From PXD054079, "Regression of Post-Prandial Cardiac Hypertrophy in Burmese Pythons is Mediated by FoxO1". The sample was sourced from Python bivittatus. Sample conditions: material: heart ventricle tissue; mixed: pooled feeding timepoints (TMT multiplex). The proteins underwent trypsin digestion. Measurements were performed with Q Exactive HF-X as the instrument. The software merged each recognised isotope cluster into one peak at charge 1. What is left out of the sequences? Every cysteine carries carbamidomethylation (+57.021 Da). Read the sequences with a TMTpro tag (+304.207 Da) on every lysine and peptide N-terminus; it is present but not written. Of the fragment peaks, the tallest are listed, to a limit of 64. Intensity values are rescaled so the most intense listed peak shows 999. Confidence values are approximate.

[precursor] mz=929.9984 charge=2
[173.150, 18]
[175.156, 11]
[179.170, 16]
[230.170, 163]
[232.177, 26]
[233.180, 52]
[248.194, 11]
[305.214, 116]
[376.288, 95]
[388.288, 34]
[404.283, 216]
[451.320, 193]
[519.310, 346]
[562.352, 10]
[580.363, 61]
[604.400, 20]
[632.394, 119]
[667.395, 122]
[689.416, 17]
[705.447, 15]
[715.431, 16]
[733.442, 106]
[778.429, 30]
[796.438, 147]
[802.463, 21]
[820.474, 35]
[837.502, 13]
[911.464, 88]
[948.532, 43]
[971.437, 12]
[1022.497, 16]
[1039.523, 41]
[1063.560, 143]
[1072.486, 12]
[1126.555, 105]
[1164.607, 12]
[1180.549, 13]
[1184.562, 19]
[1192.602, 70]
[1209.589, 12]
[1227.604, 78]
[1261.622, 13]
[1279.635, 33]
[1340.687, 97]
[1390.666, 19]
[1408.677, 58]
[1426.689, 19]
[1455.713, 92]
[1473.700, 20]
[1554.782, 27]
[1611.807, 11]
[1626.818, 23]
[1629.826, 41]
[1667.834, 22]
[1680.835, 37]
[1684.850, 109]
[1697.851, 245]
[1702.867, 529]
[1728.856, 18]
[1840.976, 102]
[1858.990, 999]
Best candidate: VDLTSQDESEK (0.99)
Formula: C66[13C]14H133N15[15N]4O30 | Calculated monoisotopic mass: 1857.9817 Da | Precursor error: +0.3 ppm | From protein: Very long-chain specific acyl-CoA dehydrogenase, mitochondrial (ACADVL, A0A9F2RBI8) | Position in protein: 67-77 | Species: Python bivittatus | Order taken from the database: none
Peak labels: {"305.21": "cleaved tag", "376.29": "a1", "404.28": "b1", "451.32": "y1", "519.31": "b2", "562.35": "y2-H2O", "580.36": "y2", "604.40": "a3", "632.39": "b3", "667.40": "y3", "705.45": "a4", "715.43": "b4-H2O", "733.44": "b4", "778.43": "y4-H2O", "796.44": "y4", "802.46": "b5-H2O", "820.47": "b5", "911.46": "y5", "948.53": "b6", "1022.50": "y6-NH3", "1039.52": "y6", "1063.56": "b7", "1126.56": "y7", "1164.61": "a8", "1192.60": "b8", "1209.59": "y8-H2O", "1227.60": "y8", "1261.62": "b9-H2O", "1279.64": "b9", "1340.69": "y9", "1390.67": "b10-H2O", "1408.68": "b10", "1455.71": "y10", "1858.99": "parent"}